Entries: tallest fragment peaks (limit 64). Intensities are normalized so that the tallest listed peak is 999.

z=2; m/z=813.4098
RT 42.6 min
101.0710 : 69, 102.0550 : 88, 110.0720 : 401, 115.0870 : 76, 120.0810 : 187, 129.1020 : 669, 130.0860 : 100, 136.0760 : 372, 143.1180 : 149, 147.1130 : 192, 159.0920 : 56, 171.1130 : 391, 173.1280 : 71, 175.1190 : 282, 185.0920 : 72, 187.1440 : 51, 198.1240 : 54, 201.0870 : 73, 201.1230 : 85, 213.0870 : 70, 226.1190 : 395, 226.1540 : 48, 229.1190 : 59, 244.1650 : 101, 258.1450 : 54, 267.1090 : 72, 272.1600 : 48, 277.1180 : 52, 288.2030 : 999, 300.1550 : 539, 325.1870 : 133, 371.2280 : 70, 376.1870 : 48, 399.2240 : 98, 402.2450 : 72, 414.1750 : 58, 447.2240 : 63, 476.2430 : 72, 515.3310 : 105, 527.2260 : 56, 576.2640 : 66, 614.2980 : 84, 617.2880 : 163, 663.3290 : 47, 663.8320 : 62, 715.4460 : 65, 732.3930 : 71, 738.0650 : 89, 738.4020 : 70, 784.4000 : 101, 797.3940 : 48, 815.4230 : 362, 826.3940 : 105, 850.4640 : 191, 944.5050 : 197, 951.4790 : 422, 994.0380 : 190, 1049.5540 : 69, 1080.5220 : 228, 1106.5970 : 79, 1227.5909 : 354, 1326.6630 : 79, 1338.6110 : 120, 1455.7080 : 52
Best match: VAEVFEHPQWDLR
Certainty: firm
PTMs: none; Molecular formula: C75H108N20O21; Calculated mass: 1624.7998 Da; Backbone bonds with an ion: 7 of 12; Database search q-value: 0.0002; Measured neutral mass: 1624.805 Da
Interpreted peaks: imm. Q at 101.07; imm. E at 102.06; imm. H at 110.07; imm. F at 120.08; a2 at 143.12; imm. W at 159.09; b2 at 171.11; y1 at 175.12; int PQ-CO at 198.12; int AE at 201.09; int EV-CO at 201.12; int PQ at 226.12; int EV at 229.12; int EH at 267.11; a3 at 272.16; int FE at 277.12; y2 at 288.20; b3 at 300.16; a4 at 371.23; int EVF at 376.19; b4 at 399.22; int FEH at 414.18; int AEVF at 447.22; y7^2 at 476.24; int PQWD at 527.23; y9^2 at 614.30; y10^2 at 663.83; y6-NH3 at 797.39; y7 at 951.48; y8 at 1080.52; y9 at 1227.59; y10 at 1326.66; b11 at 1338.61; y11 at 1455.71

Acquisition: Enzyme: trypsin. The experiment used Q Exactive HF-X as its mass spectrometer.